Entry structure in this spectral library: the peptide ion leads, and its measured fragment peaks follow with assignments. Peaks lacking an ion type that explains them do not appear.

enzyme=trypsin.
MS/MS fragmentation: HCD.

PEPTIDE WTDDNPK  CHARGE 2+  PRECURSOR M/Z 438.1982
147.113 123 "y_1"; 159.092 999 "Imm-W"; 226.154 176 "y_2-H2O"; 230.078 46 "DN internal"; 244.165 751 "y_2"; 341.183 77 "y_3-NH3";
358.208 135 "y_3"; 429.684 161 "precursor-NH3++"; 446.150 52 "TDDN internal"; 473.234 280 "y_4"; 588.262 395 "y_5"; 615.207 59 "b_5-NH3";
671.303 58 "y_6-H2O"; 689.309 643 "y_6"
Chance of being right: 99%

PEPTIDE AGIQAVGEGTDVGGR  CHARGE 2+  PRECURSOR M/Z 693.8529
175.118 161 "y_1"; 200.102 153 "QA internal"; 242.150 181 "b_3"; 289.162 36 "y_3"; 299.171 102 "GIQ internal"; 313.187 50 "IQA internal";
370.211 54 "b_4"; 388.229 330 "y_4"; 413.252 35 "a_5"; 441.247 139 "b_5"; 661.325 265 "y_7"; 790.371 109 "y_8";
829.378 51 "y_9-H2O"; 847.390 999 "y_9"; 946.462 498 "y_10"; 1017.494 408 "y_11"; 1145.561 60 "y_12"
Chance of being right: 99%

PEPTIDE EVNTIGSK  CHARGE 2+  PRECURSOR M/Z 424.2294
147.112 475 "y_1"; 188.103 86 "NT-CO internal"; 198.087 151 "NT-H2O internal"; 201.123 589 "a_2"; 211.107 202 "b_2-H2O"; 216.098 136 "NT internal";
216.133 47 "y_2-H2O"; 234.144 177 "y_2"; 273.156 87 "y_3-H2O"; 291.166 999 "y_3"; 301.167 33 "y_6-H2O++"; 325.150 184 "b_3-H2O";
404.249 451 "y_4"; 426.198 116 "b_4-H2O"; 505.295 288 "y_5"; 601.333 151 "y_6-H2O"; 602.317 219 "y_6-NH3"; 619.338 630 "y_6";
718.405 36 "y_7"
Chance of being right: 99%